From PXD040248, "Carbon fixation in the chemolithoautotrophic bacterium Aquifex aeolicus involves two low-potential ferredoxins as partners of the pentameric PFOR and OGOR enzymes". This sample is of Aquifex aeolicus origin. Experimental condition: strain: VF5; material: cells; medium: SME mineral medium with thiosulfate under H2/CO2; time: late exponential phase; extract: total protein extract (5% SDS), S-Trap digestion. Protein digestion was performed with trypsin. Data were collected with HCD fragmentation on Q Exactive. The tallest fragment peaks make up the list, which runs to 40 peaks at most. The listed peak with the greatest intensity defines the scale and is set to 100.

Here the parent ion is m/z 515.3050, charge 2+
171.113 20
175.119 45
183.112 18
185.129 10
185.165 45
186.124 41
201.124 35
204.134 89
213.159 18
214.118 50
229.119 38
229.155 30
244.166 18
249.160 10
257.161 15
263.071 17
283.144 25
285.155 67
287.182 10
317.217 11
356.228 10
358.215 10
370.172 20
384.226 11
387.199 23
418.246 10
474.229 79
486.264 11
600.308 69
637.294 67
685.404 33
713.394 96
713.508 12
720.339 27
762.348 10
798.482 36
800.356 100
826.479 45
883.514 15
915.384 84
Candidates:
- RDTLNLIGK: 0.99
Chemical formula: C44H80N14O14
Theoretical neutral mass: 1028.5978 Da
Bonds covered: 4 of 8
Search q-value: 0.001
Organism: Aquifex aeolicus
Order taken from the database: R1-L4, G8-K9
Annotation: [(204.134, "y2"), (317.217, "y3"), (486.264, "b4"), (600.308, "b5"), (713.394, "b6"), (826.479, "b7"), (186.124, "y2-H2O"), (798.482, "a7")]
Further peaks fit a co-eluting peptide: IDYYSPDR [z=2] - y1 175.119, b2 229.119, y3 387.199, y4 474.229, y5 637.294, y6 800.356, y7 915.384